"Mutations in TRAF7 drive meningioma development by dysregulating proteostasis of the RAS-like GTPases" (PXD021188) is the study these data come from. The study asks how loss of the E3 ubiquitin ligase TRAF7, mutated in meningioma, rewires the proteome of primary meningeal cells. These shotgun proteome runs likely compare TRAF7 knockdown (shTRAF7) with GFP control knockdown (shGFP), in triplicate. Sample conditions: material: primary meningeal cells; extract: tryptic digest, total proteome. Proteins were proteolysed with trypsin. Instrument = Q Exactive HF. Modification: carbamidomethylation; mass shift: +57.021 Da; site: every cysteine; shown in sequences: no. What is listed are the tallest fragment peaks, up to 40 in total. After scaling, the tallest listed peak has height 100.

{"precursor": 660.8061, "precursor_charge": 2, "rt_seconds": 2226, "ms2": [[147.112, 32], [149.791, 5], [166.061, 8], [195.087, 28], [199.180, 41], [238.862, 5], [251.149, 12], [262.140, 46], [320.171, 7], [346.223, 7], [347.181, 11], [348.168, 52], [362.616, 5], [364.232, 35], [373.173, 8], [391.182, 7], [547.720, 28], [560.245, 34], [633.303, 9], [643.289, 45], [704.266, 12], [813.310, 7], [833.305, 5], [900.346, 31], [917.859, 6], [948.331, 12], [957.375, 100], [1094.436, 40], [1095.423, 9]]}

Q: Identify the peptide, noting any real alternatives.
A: IIHGSGYSDEDK
Confidence: 0.99

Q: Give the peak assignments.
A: y1 147.11; y2 262.14; y3 391.18; y8 900.35; y9 957.38; y10 1094.44; y10++ 547.72; b3 364.23; y3-H2O 373.17; b3-H2O 346.22; a2 199.18; HG internal 195.09; IH internal 251.15

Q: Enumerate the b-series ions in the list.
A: b3.

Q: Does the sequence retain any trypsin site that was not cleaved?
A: Count: 0.

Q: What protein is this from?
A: Guanine nucleotide-binding protein G(q) subunit alpha (GNAQ, P50148), residues 61 to 72.

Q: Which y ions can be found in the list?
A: y1, y2, y3, y8, y9 and y10.